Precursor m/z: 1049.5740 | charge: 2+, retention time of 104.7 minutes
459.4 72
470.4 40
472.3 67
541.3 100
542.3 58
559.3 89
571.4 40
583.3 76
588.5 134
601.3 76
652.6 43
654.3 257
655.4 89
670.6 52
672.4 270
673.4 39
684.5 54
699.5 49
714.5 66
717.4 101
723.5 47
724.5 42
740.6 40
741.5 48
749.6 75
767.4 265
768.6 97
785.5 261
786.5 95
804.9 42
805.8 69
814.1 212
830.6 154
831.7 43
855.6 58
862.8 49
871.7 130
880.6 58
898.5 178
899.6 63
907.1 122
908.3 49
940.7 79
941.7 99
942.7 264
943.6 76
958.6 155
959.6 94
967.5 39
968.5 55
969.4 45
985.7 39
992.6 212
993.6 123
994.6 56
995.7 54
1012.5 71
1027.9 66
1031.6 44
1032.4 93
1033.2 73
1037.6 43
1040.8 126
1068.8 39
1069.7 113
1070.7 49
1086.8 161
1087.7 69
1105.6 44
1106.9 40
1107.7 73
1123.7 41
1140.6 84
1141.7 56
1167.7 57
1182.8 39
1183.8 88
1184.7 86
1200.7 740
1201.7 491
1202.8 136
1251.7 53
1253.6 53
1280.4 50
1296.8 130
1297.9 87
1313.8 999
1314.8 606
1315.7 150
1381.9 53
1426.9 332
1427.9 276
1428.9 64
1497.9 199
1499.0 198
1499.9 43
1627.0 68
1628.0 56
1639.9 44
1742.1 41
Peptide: ITAADEAIINQQLEELKAK
Confidence: confident
PTMs: none; Molecular formula: C91H156N24O32; Bonds covered: 14 of 18; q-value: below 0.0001; Precursor neutral mass: 2097.133 Da; Order taken from the database: I1-T2, L16-K19
Peak labels: 459.4 y(4), 588.5 y(5), 717.4 y(6), 830.6 y(7), 958.6 y(8), 1086.8 y(9), 1200.7 y(10), 1313.8 y(11), 1426.9 y(12), 1497.9 y(13), 749.6 y(13)++, 1627.0 y(14), 814.1 y(14)++, 1742.1 y(15), 871.7 y(15)++, 907.1 y(16)++, 942.7 y(17)++, 472.3 b(5), 601.3 b(6), 672.4 b(7), 785.5 b(8), 898.5 b(9), 1012.5 b(10), 1140.6 b(11), 1381.9 b(13), 1639.9 b(15), 571.4 y(5)-NH3, 699.5 y(6)-H2O, 1069.7 y(9)-NH3, 1182.8 y(10)-H2O, 1183.8 y(10)-NH3, 1296.8 y(11)-NH3, 583.3 b(6)-H2O, 654.3 b(7)-H2O, 767.4 b(8)-H2O, 880.6 b(9)-H2O, 1251.7 b(12)-NH3, 1040.8 precursor-H2O++, 655.4 b(7)-H2O 13C, 673.4 b(7) 13C, 768.6 b(8)-H2O 13C, 786.5 b(8) 13C, 831.7 y(7) 13C, 899.6 b(9) 13C, 959.6 y(8) 13C, 1070.7 y(9)-NH3 13C, 1087.7 y(9) 13C, 1141.7 b(11) 13C, 1201.7 y(10) 13C, 1297.9 y(11)-NH3 13C, 1314.8 y(11) 13C, 1427.9 y(12) 13C, 1499.0 y(13) 13C, 1628.0 y(14) 13C

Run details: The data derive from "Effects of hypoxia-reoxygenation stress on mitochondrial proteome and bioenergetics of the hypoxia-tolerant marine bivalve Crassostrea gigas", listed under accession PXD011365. Sample: Magallana gigas. The sample: material: gill mitochondria; extract: phosphoprotein-enriched mitochondrial proteins. The peptides come from proteins digested with trypsin. Acquired with CID fragmentation. Fragment m/z values are accurate only to about 0.5.